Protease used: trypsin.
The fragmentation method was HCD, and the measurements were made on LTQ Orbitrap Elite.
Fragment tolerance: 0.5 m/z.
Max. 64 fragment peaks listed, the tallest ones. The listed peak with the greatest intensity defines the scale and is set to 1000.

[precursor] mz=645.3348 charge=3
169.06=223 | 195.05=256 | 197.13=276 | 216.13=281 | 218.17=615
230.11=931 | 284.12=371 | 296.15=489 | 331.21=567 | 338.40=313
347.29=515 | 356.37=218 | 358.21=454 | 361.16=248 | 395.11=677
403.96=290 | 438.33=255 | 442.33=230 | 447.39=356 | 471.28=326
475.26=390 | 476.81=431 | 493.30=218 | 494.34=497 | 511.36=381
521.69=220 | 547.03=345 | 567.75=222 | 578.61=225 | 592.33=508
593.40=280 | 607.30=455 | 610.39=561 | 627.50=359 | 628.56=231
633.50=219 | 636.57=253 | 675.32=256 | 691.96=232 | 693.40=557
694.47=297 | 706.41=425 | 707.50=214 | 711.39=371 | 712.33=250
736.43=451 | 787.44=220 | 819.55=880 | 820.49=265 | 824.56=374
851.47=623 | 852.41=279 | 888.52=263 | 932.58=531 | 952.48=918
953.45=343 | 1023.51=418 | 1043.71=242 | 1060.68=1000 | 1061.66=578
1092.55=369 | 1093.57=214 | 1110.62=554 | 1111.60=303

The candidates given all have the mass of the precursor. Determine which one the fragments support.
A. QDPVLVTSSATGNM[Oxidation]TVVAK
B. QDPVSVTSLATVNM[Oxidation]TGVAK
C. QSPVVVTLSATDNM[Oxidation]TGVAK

The answer is QSPVVVTLSATDNM[Oxidation]TGVAK, option C.

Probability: 99%
Identified fragments:
216.13  b2
218.17  y2
356.37  b7 2+ or y4-H2O
447.39  b9-H2O 2+
475.26  y5
476.81  y9 2+
493.30  b5-H2O
494.34  b5-NH3
511.36  b5
610.39  b6
693.40  b7-H2O
694.47  b7-H2O isotope
711.39  b7
736.43  y7
824.56  b8
851.47  y8
852.41  y8 isotope
952.48  y9
953.45  y9 isotope
1023.51  y10
1110.62  y11
1111.60  y11 isotope